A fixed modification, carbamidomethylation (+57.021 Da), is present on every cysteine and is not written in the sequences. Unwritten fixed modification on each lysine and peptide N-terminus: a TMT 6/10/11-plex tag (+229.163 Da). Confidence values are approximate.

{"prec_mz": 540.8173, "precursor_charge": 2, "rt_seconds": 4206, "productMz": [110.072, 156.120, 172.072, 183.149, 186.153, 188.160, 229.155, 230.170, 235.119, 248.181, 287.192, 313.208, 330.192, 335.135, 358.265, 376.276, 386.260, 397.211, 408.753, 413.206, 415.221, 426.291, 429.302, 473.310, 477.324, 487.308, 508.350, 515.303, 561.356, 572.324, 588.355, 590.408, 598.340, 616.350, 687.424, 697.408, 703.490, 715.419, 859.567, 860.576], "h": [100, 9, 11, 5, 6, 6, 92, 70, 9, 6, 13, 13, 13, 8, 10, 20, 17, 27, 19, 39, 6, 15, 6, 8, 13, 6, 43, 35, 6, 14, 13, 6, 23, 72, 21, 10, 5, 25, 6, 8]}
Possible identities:
#1 GVETVHPL (0.99)
Precursor mass error: +2.1 ppm; Matched intensity: 62%; Neutral mass: 1079.620 Da
Peak assignments: 110.072 is imm H; 229.155 is y2; 230.170 is tag ion; 235.119 is internal HP; 287.192 is b1; 358.265 is a2; 386.260 is b2; 487.308 is a3; 515.303 is b3; 588.355 is a4; 598.340 is b4-H2O; 616.350 is b4; 687.424 is a5; 697.408 is b5-H2O; 715.419 is b5

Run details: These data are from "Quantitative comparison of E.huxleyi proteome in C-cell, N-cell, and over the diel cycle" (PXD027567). The sample is from Emiliania huxleyi. Enzymatic digestion was performed using trypsin. These are HCD spectra acquired on Q Exactive HF.